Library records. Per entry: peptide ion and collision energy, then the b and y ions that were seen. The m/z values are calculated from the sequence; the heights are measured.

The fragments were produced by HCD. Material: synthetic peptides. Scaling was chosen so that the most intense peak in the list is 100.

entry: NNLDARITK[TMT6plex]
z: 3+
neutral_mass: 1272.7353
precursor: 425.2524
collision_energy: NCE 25
m/e,Height,Annotation
229.093,18,b2
239.165,2,y2^2+
342.177,4,b3
373.758,6,y4^2+
376.276,14,y1
409.276,84,y5^2+
466.790,100,y6^2+
477.323,13,y2
523.332,75,y7^2+
580.353,30,y8^2+
590.407,3,y3

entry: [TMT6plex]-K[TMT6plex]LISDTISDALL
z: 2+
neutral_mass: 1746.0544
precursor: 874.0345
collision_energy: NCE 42
m/e,Height,Annotation
245.186,7,y2
558.855,89,b6^2+
587.428,20,b1
615.397,29,b7^2+
658.913,14,b8^2+
700.512,12,b2
716.427,100,b9^2+
751.945,5,b10^2+
813.596,7,b3
900.628,2,b4
1015.655,18,b5
1116.703,9,b6
1431.846,5,b9

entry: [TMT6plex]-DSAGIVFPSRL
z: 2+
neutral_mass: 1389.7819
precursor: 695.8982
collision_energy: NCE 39
m/e,Height,Annotation
288.203,7,y2
345.197,62,b1
375.235,3,y3
432.229,26,b2
472.288,22,y4
480.287,1,y9^2+
503.266,18,b3
560.288,76,b4
619.356,12,y5
630.351,18,b10^2+
673.372,100,b5
718.425,11,y6
772.440,70,b6
831.509,3,y7
888.530,10,y8
919.509,25,b7
959.567,8,y9
1016.561,2,b8
1046.599,32,y10
1103.593,4,b9

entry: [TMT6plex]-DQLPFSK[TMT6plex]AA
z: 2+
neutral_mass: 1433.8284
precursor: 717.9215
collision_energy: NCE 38
m/e,Height,Annotation
345.197,76,b1
425.255,1,y6^2+
473.256,100,b2
518.350,12,y3
586.340,49,b3
605.382,17,y4
637.879,10,b7^2+
673.398,3,b8^2+
683.393,5,b4
752.450,7,y5
830.461,6,b5
849.503,55,y6
917.493,5,b6
962.587,4,y7
1090.646,4,y8

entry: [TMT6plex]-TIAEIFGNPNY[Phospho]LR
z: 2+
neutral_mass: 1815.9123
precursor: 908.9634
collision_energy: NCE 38
m/e,Height,Annotation
175.119,50,y1
288.203,9,y2
331.218,88,b1
444.302,52,b2
515.339,45,b3
531.233,6,y3
644.382,100,b4
742.328,47,y5
757.466,46,b5
856.371,10,y6
904.534,20,b6
913.393,28,y7
961.556,16,b7
1060.461,29,y8
1075.599,30,b8
1172.651,1,b9
1173.545,16,y9
1286.694,1,b10
1302.588,7,y10
1373.625,21,y11
1486.709,10,y12
1642.808,4,b12

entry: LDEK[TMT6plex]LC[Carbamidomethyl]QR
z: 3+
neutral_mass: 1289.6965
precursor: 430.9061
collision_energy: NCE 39
m/e,Height,Annotation
175.119,30,y1
229.118,27,b2
303.178,15,y2
358.161,2,b3
358.213,2,b4^2+
463.208,39,y3
467.279,40,y5^2+
531.800,70,y6^2+
558.800,2,b7^2+
576.292,34,y4
589.313,100,y7^2+
715.419,8,b4

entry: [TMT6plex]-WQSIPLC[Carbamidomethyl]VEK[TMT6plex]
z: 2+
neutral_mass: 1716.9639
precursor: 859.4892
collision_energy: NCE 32
m/e,Height,Annotation
376.276,21,y1
416.250,21,b1
487.781,2,y6^2+
505.318,11,y2
544.308,21,b2
604.387,8,y3
631.340,46,b3
744.424,51,b4
764.417,13,y4
841.477,3,b5
877.501,3,y5
954.561,5,b6
974.554,100,y6
1087.638,7,y7
1114.592,3,b7
1174.670,13,y8
1213.660,3,b8
1302.729,10,y9
1342.703,5,b9

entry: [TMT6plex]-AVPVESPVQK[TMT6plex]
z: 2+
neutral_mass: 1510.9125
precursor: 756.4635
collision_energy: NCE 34
m/e,Height,Annotation
301.207,59,b1
376.276,15,y1
400.276,100,b2
497.328,2,b3
504.334,12,y2
556.829,5,y8^2+
596.397,5,b4
603.403,1,y3
606.363,2,y9^2+
700.456,20,y4
725.440,8,b5
787.488,13,y5
812.472,6,b6
916.530,6,y6
1008.593,2,b8
1015.599,2,y7
1112.651,44,y8
1136.651,2,b9
1211.720,4,y9

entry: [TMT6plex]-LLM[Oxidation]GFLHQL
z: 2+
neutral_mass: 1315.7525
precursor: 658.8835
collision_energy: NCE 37
m/e,Height,Annotation
132.102,6,y1
260.160,26,y2
343.254,43,b1
397.219,60,y3
456.338,35,b2
510.303,6,y4
529.307,29,b7^2+
593.336,18,b8^2+
603.374,16,b3
660.395,50,b4
714.393,2,y6
807.464,100,b5
920.548,91,b6
1057.607,5,b7